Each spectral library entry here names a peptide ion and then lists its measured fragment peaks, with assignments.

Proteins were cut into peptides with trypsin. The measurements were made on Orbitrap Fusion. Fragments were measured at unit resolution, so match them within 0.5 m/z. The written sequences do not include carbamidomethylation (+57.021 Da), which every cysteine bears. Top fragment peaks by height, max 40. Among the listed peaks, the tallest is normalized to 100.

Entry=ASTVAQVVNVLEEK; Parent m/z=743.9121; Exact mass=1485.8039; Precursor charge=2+
mass | Int. | Annotation
:-: | :-: | :-:
173.1 | 11 | 
183.1 | 11 | 
201.1 | 13 | 
224.1 | 18 | 
242.1 | 50 | b3-H2O+
254.2 | 11 | 
260.1 | 11 | b3+
276.2 | 11 | y2+
299.2 | 10 | 
313.2 | 17 | 
331.2 | 11 | a4+
341.2 | 36 | b4-H2O+
359.2 | 17 | b4+
387.2 | 11 | y3-H2O+
405.2 | 16 | y3+
412.2 | 16 | b5-H2O+
430.3 | 11 | b5+
518.3 | 23 | y4+
617.3 | 9 | y5+
685.3 | 10 | 
731.4 | 31 | y6+
732.4 | 12 | y6+ isotope
830.4 | 70 | y7+
831.4 | 19 | y7+ isotope
832.3 | 15 | 
869.3 | 12 | 
929.5 | 54 | y8+
930.5 | 26 | y8+ isotope
933.4 | 25 | 
982.5 | 12 | 
1040.5 | 16 | y9-NH3+
1046.5 | 23 | 
1057.6 | 56 | y9+
1058.5 | 30 | y9+ isotope
1117.4 | 18 | 
1128.6 | 100 | y10+
1129.5 | 51 | y10+ isotope
1218.5 | 14 | 
1227.6 | 12 | y11+
1228.6 | 10 | y11+ isotope
P(correct): 0.99

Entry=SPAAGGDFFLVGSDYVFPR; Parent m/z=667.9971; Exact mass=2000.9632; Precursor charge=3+
mass | Int. | Annotation
:-: | :-: | :-:
120.1 | 8 | Imm-F
136.0 | 12 | Imm-Y
157.0 | 7 | 
185.1 | 9 | b2+
272.1 | 19 | y2+
359.1 | 7 | 
419.2 | 28 | y3+
420.2 | 6 | y3+ isotope
469.1 | 6 | 
482.2 | 6 | b10++
518.3 | 24 | y4+
556.2 | 8 | b7+
576.8 | 9 | y10++
681.3 | 31 | y5+
682.4 | 13 | y5+ isotope
685.3 | 6 | b8-H2O+
703.2 | 28 | b8+
704.2 | 12 | b8+ isotope
796.3 | 19 | y6+
798.3 | 6 | 
832.3 | 11 | b9-H2O+
833.3 | 8 | 
850.3 | 51 | b9+
851.3 | 24 | b9+ isotope
852.2 | 8 | 
883.4 | 27 | y7+
884.4 | 12 | y7+ isotope
922.4 | 8 | y8-H2O+
923.4 | 6 | 
940.4 | 100 | y8+
941.4 | 46 | y8+ isotope
942.4 | 22 | 
945.4 | 7 | b10-H2O+
946.4 | 7 | 
963.4 | 37 | b10+
964.4 | 20 | b10+ isotope
1021.4 | 6 | y9-H2O+
1039.4 | 31 | y9+
1040.5 | 19 | y9+ isotope
1041.5 | 6 | 
P(correct): 0.99

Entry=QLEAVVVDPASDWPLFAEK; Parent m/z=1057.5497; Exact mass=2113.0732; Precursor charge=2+
mass | Int. | Annotation
:-: | :-: | :-:
197.0 | 20 | 
214.1 | 23 | a2+
225.0 | 19 | b2-NH3+
242.1 | 19 | b2+
243.2 | 21 | 
314.2 | 27 | 
327.1 | 18 | 
354.1 | 31 | b3-NH3+
371.2 | 33 | b3+
385.2 | 19 | 
424.2 | 21 | b4-H2O+
425.2 | 82 | b4-NH3+
442.2 | 53 | b4+
443.2 | 19 | b4+ isotope
494.3 | 23 | y4+
513.2 | 30 | a5+
524.1 | 33 | 
524.5 | 26 | 
529.2 | 19 | 
541.2 | 86 | b5+
612.2 | 21 | a6+
640.3 | 30 | b6+
704.3 | 40 | y6+
706.3 | 26 | 
854.4 | 36 | b8+
866.7 | 21 | 
891.2 | 32 | 
1049.1 | 22 | 
1123.4 | 18 | 
1185.4 | 18 | 
1260.5 | 100 | y11+
1261.6 | 47 | y11+ isotope
1262.4 | 29 | 
1275.5 | 34 | 
1375.5 | 57 | y12+
1376.6 | 39 | y12+ isotope
1474.7 | 21 | y13+
1475.5 | 36 | 
1573.7 | 38 | y14+
1574.7 | 25 | y14+ isotope
P(correct): 0.99

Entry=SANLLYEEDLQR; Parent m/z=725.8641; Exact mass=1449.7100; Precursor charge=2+
mass | Int. | Annotation
:-: | :-: | :-:
131.1 | 4 | a2+
136.1 | 4 | Imm-Y
159.1 | 7 | b2+
175.1 | 7 | y1+
199.2 | 3 | 
200.1 | 8 | 
201.1 | 4 | 
227.2 | 4 | 
228.1 | 7 | 
273.1 | 30 | b3+
274.1 | 5 | 
341.2 | 11 | 
358.2 | 11 | a4+
359.2 | 4 | 
368.2 | 4 | b4-H2O+
386.2 | 25 | b4+
387.2 | 5 | b4+ isotope
416.3 | 9 | y3+
417.2 | 4 | 
454.2 | 12 | 
471.2 | 7 | a5+
481.3 | 4 | b5-H2O+
482.2 | 8 | b5-NH3+
499.2 | 9 | b5+
531.3 | 9 | y4+
660.4 | 14 | y5+
661.3 | 3 | y5+ isotope
717.3 | 3 | 
771.3 | 4 | y6-H2O+
789.3 | 33 | y6+
790.4 | 11 | y6+ isotope
935.3 | 4 | y7-NH3+
952.4 | 100 | y7+
953.4 | 47 | y7+ isotope
954.4 | 5 | 
1065.5 | 55 | y8+
1066.4 | 25 | y8+ isotope
1067.4 | 5 | 
1178.5 | 10 | y9+
1179.5 | 6 | y9+ isotope
P(correct): 0.99